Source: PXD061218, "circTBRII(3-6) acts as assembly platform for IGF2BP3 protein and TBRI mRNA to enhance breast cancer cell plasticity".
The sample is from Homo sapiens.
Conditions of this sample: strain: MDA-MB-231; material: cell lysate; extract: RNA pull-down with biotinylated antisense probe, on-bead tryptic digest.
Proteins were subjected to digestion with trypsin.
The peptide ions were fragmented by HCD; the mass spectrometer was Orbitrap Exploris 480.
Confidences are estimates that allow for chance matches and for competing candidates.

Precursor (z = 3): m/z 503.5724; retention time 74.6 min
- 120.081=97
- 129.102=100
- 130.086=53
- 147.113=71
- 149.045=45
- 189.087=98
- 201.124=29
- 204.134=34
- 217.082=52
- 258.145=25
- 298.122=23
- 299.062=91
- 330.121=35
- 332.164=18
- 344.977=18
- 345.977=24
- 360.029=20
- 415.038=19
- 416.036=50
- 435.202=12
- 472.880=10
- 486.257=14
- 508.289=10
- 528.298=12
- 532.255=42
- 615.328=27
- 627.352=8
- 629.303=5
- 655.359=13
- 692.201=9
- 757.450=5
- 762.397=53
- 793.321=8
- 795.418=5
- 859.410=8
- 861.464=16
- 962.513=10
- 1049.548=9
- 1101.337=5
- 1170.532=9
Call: SEENSTVFSHLMK - 99%
PTMs: none | Molecular formula: C64H101N17O23S | Explained intensity: 52% | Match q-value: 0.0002 | From protein: Endonuclease 8-like 3 (NEIL3, Q8TAT5) | Location: 352-364 | Organism: Homo sapiens | Neutral mass: 1507.695 Da | Order not fixed by the main ion series: S1-E2, E3-N4, H10-M12
Peaks accounted for:
- 120.081=97 (imm(F))
- 129.102=100 (y1-H2O)
- 130.086=53 (y1-NH3)
- 147.113=71 (y1)
- 149.045=45 (n/a)
- 189.087=98 (a2)
- 201.124=29 (int. TV)
- 204.134=34 (n/a)
- 217.082=52 (b2)
- 258.145=25 (n/a)
- 298.122=23 (n/a)
- 299.062=91 (n/a)
- 330.121=35 (n/a)
- 332.164=18 (n/a)
- 344.977=18 (n/a)
- 345.977=24 (n/a)
- 360.029=20 (n/a)
- 415.038=19 (n/a)
- 416.036=50 (n/a)
- 435.202=12 (n/a)
- 472.880=10 (n/a)
- 486.257=14 (n/a)
- 508.289=10 (n/a)
- 528.298=12 (y4)
- 532.255=42 (n/a)
- 615.328=27 (y5)
- 627.352=8 (n/a)
- 629.303=5 (n/a)
- 655.359=13 (n/a)
- 692.201=9 (n/a)
- 757.450=5 (n/a)
- 762.397=53 (y6)
- 793.321=8 (n/a)
- 795.418=5 (n/a)
- 859.410=8 (n/a)
- 861.464=16 (y7)
- 962.513=10 (y8)
- 1049.548=9 (y9)
- 1101.337=5 (n/a)
- 1170.532=9 (n/a)